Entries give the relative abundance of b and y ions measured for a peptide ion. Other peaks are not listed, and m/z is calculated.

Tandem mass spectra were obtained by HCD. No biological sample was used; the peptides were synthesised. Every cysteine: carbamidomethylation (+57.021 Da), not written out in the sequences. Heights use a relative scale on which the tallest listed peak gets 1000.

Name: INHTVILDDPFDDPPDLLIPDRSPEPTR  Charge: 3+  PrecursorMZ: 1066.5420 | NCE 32
175.119 ... 22 = y1
228.134 ... 5 = b2
365.193 ... 57 = b3
373.219 ... 37 = y3
421.728 ... 24 = y7^2
466.241 ... 56 = b4
527.767 ... 13 = y9^2
565.309 ... 59 = b5
584.309 ... 10 = y10^2
599.315 ... 15 = y5
678.393 ... 51 = b6
686.347 ... 10 = y6
697.394 ... 94 = y12^2
754.907 ... 21 = y13^2
791.477 ... 12 = b7
803.433 ... 14 = y14^2
842.448 ... 30 = y7
851.960 ... 1000 = y15^2
906.504 ... 8 = b8
909.473 ... 45 = y16^2
1021.531 ... 26 = b9
1054.528 ... 11 = y9
1089.047 ... 144 = y19^2
1146.561 ... 21 = y20^2
1204.074 ... 20 = y21^2
1260.616 ... 28 = y22^2
1317.158 ... 23 = y23^2
1366.693 ... 24 = y24^2
1393.780 ... 9 = y12
1417.216 ... 13 = y25^2
1495.706 ... 20 = b13

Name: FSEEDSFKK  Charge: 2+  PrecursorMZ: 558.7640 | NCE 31
147.113 ... 318 = y1
235.108 ... 477 = b2
275.208 ... 161 = y2
364.150 ... 45 = b3
422.276 ... 56 = y3
441.714 ... 185 = y7^2
485.230 ... 685 = y8^2
493.193 ... 50 = b4
509.308 ... 253 = y4
608.220 ... 66 = b5
624.335 ... 279 = y5
753.378 ... 528 = y6
882.420 ... 893 = y7
969.452 ... 1000 = y8

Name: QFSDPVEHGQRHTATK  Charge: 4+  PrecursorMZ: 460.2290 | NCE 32
147.113 ... 83 = y1
248.160 ... 61 = y2
276.134 ... 14 = b2
279.156 ... 5 = y5^2
319.198 ... 34 = y3
345.853 ... 64 = y9^3
388.867 ... 12 = y10^3
420.245 ... 31 = y4
421.236 ... 6 = y7^2
421.890 ... 26 = y11^3
449.746 ... 127 = y8^2
454.241 ... 1000 = y12^3
478.193 ... 15 = b4
492.583 ... 59 = y13^3
518.276 ... 298 = y9^2
521.594 ... 25 = y14^3
564.601 ... 21 = b15^3
575.246 ... 17 = b5
582.797 ... 482 = y10^2
632.331 ... 275 = y11^2
674.314 ... 8 = b6
680.858 ... 466 = y12^2
713.405 ... 8 = y6
738.371 ... 31 = y13^2
781.887 ... 32 = y14^2
841.464 ... 13 = y7
898.485 ... 63 = y8
1035.544 ... 22 = y9
1164.587 ... 5 = y10

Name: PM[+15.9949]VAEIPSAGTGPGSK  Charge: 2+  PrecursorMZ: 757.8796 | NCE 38
147.113 ... 91 = y1
234.145 ... 59 = y2
245.095 ... 1000 = b2
291.166 ... 35 = y3
344.164 ... 353 = b3
388.219 ... 364 = y4
415.201 ... 173 = b4
445.241 ... 396 = y5
544.244 ... 200 = b5
546.288 ... 138 = y6
586.301 ... 15 = y13^2
603.310 ... 198 = y7
657.328 ... 36 = b6
674.347 ... 146 = y8
761.379 ... 94 = y9
841.412 ... 27 = b8
858.432 ... 737 = y10
971.516 ... 105 = y11
1100.558 ... 50 = y12
1171.595 ... 76 = y13
1270.664 ... 39 = y14

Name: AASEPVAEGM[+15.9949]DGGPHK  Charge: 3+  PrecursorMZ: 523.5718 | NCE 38
143.081 ... 974 = b2
147.113 ... 454 = y1
230.114 ... 323 = b3
284.172 ... 129 = y2
381.224 ... 268 = y3
407.679 ... 120 = y8^2
472.201 ... 116 = y9^2
495.267 ... 649 = y5
507.719 ... 477 = y10^2
555.277 ... 80 = b6
557.253 ... 181 = y11^2
605.780 ... 782 = y12^2
610.294 ... 356 = y6
814.351 ... 606 = y8
943.394 ... 402 = y9
1014.431 ... 1000 = y10
1113.499 ... 189 = y11